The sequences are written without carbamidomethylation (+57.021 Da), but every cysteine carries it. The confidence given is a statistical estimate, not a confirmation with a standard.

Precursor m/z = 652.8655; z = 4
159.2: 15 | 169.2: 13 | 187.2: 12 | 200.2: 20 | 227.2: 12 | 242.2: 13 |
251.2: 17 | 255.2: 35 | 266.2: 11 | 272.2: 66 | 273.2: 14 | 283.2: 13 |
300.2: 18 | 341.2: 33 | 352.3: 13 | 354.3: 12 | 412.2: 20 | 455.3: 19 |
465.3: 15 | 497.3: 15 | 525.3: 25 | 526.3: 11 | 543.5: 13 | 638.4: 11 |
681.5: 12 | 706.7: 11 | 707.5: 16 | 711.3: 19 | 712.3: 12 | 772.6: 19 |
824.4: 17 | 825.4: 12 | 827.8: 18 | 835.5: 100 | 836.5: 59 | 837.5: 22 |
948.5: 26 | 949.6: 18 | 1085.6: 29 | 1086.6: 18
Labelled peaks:
283.2,y2 +QK[Label:13C(6)15N(2)]
354.3,y3 +A
455.3,y4 +T
835.5,y8
948.5,y9 +L
1085.6,y10 +H
543.5,y10^2+
772.6,y14^2+
300.2,b2 +WL
525.3,b5 +PAG
711.3,b7 +DA
824.4,b8 +L
266.2,y2-17
272.2,a2
497.3,a5
159.2,W immonium
526.3,b5 iso1
1086.6,y10 iso1
Putative peptide: WLPAGDALLQMITIHLPSPVTAQK[Label:13C(6)15N(2)] - 99%
Modifications: a heavy SILAC label on K24; Calculated mass: 2607.4338 Da; Backbone bonds with an ion: 11 of 23; Species: Homo sapiens; Observed mass: 2607.433 Da; Stretches of unproven order: W1-L2, P3-G5, D6-A7, L9-Q10, M11-I14, P17-V20, Q23-K24

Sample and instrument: The analysed material came from Homo sapiens. The mass spectrometer used for acquisition was Orbitrap Fusion. The fragment scans are low resolution (about ±0.5 m/z).